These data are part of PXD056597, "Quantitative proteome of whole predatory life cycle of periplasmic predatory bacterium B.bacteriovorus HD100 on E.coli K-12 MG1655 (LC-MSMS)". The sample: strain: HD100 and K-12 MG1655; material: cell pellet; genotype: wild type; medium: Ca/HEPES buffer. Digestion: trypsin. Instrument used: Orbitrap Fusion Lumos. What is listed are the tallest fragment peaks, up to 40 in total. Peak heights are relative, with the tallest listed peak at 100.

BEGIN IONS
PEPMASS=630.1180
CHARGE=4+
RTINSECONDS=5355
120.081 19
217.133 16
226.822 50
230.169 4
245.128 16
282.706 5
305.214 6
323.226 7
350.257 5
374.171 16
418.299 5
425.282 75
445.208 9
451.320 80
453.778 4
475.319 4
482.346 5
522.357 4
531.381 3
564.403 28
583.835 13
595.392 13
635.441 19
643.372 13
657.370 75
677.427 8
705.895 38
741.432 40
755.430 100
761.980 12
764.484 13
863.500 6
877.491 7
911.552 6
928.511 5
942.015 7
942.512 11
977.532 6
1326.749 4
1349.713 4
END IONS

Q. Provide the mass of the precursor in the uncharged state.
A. The value is 2516.443 Da, the product of (m/z − 1.00728) and 4.

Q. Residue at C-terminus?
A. Residue: lysine (K).

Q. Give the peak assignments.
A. y1 at 451.320; y2 at 564.403; y2^2 at 282.706; y3 at 635.441; y4 at 764.484; y5 at 911.552; b2 at 475.319; b5^2 at 453.778; b7^2 at 583.835; b8^2 at 657.370; b9^2 at 705.895; b10^2 at 755.430; b12^2 at 877.491; b13^2 at 942.015; b14^2 at 977.532; int FP-28 at 217.133; int FP at 245.128; int PFE at 374.171; int PFEA at 445.208; Imm-F at 120.081; cleaved tag at 305.214; b13^2 isotope at 942.512

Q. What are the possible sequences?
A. [TMTpro]-GIFQRPYFPVPFEALK[TMTpro], probability 98%

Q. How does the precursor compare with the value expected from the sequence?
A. The m/z calculates to 630.1183, so the error is -0.5 ppm.

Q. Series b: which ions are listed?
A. b2, b5, b7, b8, b9, b10, b12, b13 and b14.